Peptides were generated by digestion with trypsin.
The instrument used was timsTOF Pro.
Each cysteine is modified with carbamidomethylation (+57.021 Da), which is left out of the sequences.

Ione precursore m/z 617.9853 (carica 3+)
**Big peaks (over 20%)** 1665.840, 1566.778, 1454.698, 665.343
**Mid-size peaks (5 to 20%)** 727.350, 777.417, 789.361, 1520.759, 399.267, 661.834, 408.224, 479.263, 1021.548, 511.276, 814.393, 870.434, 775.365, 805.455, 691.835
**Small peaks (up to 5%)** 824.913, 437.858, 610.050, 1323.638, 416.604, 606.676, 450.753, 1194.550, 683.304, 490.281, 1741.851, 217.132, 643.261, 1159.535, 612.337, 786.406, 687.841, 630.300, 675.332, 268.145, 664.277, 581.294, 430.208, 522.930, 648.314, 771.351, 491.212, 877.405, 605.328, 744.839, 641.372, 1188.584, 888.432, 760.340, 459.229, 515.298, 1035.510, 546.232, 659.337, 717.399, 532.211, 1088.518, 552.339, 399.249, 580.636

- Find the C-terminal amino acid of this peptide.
  Lysine, written K.

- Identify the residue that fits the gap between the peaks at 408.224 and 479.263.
  A gap of 71.039 fits alanine (A), residue mass 71.037.

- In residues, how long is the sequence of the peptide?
  Length: 15 residues.

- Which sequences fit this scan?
  1. SVVLMDWDKIWAFNK [0.99]

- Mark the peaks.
  408.224 = y_3+ | 479.263 = y_4+ | 665.343 = y_5+ | 1021.548 = y_8+ | 511.276 = y_8++ | 661.834 = y_10++ | 727.350 = y_11++ | 1566.778 = y_12+ | 522.930 = y_12+++ | 1665.840 = y_13+ | 399.267 = b_4+ | 648.314 = y_5-NH3+ | 824.913 = y_13-NH3++ | 430.208 = int WDK | 459.229 = int VLMD